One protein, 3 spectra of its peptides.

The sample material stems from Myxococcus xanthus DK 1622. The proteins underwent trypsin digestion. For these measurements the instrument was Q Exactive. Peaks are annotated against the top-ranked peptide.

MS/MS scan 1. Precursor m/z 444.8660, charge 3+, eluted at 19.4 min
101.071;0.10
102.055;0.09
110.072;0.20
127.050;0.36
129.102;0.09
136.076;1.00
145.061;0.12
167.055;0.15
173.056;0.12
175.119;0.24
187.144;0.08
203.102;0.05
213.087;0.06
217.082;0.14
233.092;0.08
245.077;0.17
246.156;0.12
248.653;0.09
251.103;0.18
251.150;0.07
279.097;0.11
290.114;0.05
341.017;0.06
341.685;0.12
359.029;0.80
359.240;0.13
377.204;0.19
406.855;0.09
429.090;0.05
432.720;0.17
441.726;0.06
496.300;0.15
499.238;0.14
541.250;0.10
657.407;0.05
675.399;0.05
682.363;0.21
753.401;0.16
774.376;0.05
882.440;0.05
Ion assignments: y1 = 175.119, y2 = 246.156, y3 = 359.240, y4 = 496.300, y4++ = 248.653, y6 = 682.363, y6++ = 341.685, y7 = 753.401, y7++ = 377.204, y8 = 882.440, y8++ = 441.726, y9++ = 499.238, b2 = 173.056, y8-H2O++ = 432.720, a2 = 145.061, int(DE-CO) = 217.082, int(DE) = 245.077, int(DY-CO) = 251.103, int(HL) = 251.150, int(DY) = 279.097, immonium E = 102.055, immonium H = 110.072, immonium Y = 136.076
Proposed peptide: GDYDEAGEHLAR 99%

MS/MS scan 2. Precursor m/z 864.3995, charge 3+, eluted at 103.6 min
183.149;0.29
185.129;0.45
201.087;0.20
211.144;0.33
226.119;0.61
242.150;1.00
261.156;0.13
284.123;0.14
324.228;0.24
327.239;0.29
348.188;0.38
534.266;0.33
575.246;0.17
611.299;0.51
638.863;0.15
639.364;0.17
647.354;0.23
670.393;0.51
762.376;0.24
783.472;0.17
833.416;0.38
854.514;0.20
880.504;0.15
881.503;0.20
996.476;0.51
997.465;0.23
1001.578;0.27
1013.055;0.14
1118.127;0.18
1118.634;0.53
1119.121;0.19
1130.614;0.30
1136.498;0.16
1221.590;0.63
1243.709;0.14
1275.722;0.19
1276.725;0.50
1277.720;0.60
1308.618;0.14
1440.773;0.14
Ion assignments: y2 = 261.156, y3 = 348.188, y4 = 534.266, y5 = 647.354, y6 = 762.376, y7 = 833.416, y8 = 996.476, y10 = 1221.590, y10++ = 611.299, y11 = 1308.618, b2 = 201.087, b10 = 1136.498, b3-H2O = 284.123, int(PQYAD) = 575.246
Proposed peptide: AETFC[Carbamidomethyl]DLGLEFSPQYADLWSNK 99%

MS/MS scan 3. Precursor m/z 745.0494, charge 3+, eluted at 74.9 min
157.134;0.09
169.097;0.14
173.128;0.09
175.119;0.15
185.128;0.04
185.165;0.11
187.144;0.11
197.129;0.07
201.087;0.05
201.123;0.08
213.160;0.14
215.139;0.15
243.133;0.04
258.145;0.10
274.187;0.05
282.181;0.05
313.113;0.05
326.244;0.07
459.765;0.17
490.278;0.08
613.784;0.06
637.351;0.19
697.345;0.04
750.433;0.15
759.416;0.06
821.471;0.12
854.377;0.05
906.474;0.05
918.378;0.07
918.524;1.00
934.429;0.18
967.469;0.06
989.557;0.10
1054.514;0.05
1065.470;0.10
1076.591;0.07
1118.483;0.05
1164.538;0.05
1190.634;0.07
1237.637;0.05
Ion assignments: y1 = 175.119, y4 = 490.278, y5 = 637.351, y6 = 750.433, y7 = 821.471, y8 = 918.524, y8++ = 459.765, y9 = 989.557, y10 = 1076.591, y11 = 1190.634, b2 = 243.133, b6-H2O = 697.345, b11-H2O++ = 613.784, a2 = 215.139, int(AL-CO) = 157.134, int(AP) = 169.097, int(AL) = 185.128, int(AE) = 201.087, int(PAL) = 282.181
Proposed peptide: EIKDTQQAENSAPALFMLAR 99%

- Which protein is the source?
  Tetratricopeptide repeat protein (MXAN_2465, Q1D9I8).

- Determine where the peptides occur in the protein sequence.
  AETFCDLGLEFSPQYADLWSNK (9-30), GDYDEAGEHLAR (140-151), EIKDTQQAENSAPALFMLAR (216-235).

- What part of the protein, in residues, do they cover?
  54 of the 312 residues, or 17%.